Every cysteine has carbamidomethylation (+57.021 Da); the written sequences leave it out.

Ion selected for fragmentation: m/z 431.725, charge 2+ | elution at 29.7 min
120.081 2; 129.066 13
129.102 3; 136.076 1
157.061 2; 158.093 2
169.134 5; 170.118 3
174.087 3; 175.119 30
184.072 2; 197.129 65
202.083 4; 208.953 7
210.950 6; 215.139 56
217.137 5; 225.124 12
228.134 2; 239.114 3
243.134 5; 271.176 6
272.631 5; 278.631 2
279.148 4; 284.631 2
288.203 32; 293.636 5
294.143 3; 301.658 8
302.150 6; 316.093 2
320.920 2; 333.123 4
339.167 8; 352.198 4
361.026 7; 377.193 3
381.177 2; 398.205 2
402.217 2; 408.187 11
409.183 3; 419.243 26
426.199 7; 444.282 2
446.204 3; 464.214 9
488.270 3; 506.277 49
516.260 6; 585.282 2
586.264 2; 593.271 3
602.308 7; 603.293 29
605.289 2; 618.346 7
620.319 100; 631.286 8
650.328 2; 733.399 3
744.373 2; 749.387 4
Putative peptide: EINSMIR [high]
Cleavages seen: 6 of 6
Protein: Retinoblastoma-like protein 2 (RBL2, Q08999)
Residues: 1087-1093
Neutral mass: 861.435 Da
Identified fragments: y1-NH3 at 158.093 | int NS-CO at 174.087 | y1 at 175.119 | int NS-H2O at 184.072 | int NS at 202.083 | a2 at 215.139 | b2-H2O at 225.124 | int IN at 228.134 | b2 at 243.134 | y2-NH3 at 271.176 | y2 at 288.203 | y5-H2O++ at 301.658 | y5-NH3++ at 302.150 | int NSM at 333.123 | b3-H2O at 339.167 | y3-NH3 at 402.217 | y3 at 419.243 | b4-H2O at 426.199 | int INSM at 446.204 | y4-H2O at 488.270 | y4 at 506.277 | y5-H2O at 602.308 | y5-NH3 at 603.293 | y5 at 620.319 | y6 at 733.399

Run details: Species sampled: Homo sapiens. Digestion was done with trypsin. The spectra were recorded with HCD fragmentation.